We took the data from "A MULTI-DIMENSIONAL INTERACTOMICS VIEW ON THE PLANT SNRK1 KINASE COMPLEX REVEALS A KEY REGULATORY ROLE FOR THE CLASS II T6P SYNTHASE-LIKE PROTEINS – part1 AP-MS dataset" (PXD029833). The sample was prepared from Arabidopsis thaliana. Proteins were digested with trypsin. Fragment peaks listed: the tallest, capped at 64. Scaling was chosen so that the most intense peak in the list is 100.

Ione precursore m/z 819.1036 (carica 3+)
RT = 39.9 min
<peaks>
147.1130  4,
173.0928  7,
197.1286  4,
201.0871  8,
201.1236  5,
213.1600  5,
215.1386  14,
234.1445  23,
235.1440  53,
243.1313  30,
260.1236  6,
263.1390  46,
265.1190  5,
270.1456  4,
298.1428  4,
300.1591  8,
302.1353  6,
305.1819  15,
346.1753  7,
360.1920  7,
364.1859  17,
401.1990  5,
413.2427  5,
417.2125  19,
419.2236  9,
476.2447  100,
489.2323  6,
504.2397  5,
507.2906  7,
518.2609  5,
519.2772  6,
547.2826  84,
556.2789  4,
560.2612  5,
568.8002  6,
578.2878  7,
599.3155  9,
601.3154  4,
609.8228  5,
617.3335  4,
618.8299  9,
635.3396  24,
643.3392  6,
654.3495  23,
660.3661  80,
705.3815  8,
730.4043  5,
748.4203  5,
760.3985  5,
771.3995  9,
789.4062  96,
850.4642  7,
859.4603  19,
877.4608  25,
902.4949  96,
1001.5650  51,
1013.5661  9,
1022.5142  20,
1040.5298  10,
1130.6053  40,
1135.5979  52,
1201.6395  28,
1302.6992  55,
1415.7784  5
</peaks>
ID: VYTASILEYLTAEVLELAGNASK
Confidence: secure, 99%
Competing matches: -
PTMs: none | Chemical formula: C111H179N25O37 | Theoretical neutral mass: 2454.2894 Da | Mass error: -0.2 ppm | Explained intensity: 88% | Bonds covered: 19 of 22 | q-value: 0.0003 | Precursor neutral mass: 2454.289 Da | Termini: one end was not made by the enzyme
Ions assigned: 147.1130 = y_1, 173.0928 = internal TA, 197.1286 = internal LT-H2O, 201.0871 = internal AE, 201.1236 = internal SI, 213.1600 = internal VL, 215.1386 = internal LT, 234.1445 = y_2, 235.1440 = a_2, 243.1313 = internal LE, 260.1236 = internal TAS, 263.1390 = b_2, 265.1190 = internal YT, 302.1353 = internal TAE, 305.1819 = y_3, 346.1753 = b_3-H2O, 364.1859 = b_3, 417.2125 = b_4-H2O, 419.2236 = y_4, 476.2447 = y_5, 504.2397 = b_5-H2O, 519.2772 = internal ILEY, 547.2826 = y_6, 617.3335 = b_6-H2O, 635.3396 = b_6, 643.3392 = y_7-NH3, 660.3661 = y_7, 730.4043 = b_7-H2O, 748.4203 = b_7, 771.3995 = y_8-H2O, 789.4062 = y_8, 859.4603 = b_8-H2O, 877.4608 = b_8, 902.4949 = y_9, 1001.5650 = y_10, 1022.5142 = b_9-H2O, 1040.5298 = b_9, 1130.6053 = y_11, 1135.5979 = b_10-H2O, 1201.6395 = y_12, 1302.6992 = y_13, 1415.7784 = y_14